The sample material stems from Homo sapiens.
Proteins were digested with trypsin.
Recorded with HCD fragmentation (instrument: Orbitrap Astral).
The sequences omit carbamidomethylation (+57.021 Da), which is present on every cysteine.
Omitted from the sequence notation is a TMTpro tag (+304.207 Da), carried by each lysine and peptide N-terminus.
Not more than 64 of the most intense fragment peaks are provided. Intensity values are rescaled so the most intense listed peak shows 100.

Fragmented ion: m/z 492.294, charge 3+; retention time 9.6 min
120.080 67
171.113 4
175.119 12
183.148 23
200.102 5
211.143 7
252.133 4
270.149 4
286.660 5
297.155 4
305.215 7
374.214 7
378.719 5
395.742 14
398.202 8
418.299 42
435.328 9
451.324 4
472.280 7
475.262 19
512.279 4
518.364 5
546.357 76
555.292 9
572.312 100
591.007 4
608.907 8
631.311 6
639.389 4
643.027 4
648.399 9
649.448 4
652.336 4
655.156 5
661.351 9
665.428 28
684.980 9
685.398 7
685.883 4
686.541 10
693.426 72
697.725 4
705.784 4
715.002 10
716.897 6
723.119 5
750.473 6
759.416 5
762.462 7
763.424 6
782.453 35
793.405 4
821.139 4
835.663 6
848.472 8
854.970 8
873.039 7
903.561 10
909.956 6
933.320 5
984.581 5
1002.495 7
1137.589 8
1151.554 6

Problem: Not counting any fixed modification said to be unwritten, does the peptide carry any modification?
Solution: Modifications to report: none.

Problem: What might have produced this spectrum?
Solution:
#1 LQFPLPTAQR | 99%

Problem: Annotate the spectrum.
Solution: 175.119 (y1), 374.214 (y3), 475.262 (y4), 572.312 (y5), 286.660 (y5(2+)), 685.398 (y6), 782.453 (y7), 418.299 (b1), 546.357 (b2), 693.426 (b3), 903.561 (b5), 555.292 (y5-NH3), 518.364 (a2), 665.428 (a3), 183.148 (internal-PL-CO), 200.102 (internal-AQ), 211.143 (internal-PL), 398.202 (internal-PTAQ), 120.080 (F immonium), 305.215 (cleaved tag)

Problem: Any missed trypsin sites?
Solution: No missed sites.

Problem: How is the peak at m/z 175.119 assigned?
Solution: That peak, m/z 175.119, is y1: the last residue (R), charge 1+.

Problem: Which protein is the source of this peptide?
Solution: Galactokinase (GALK1, P51570), residues 88 to 97.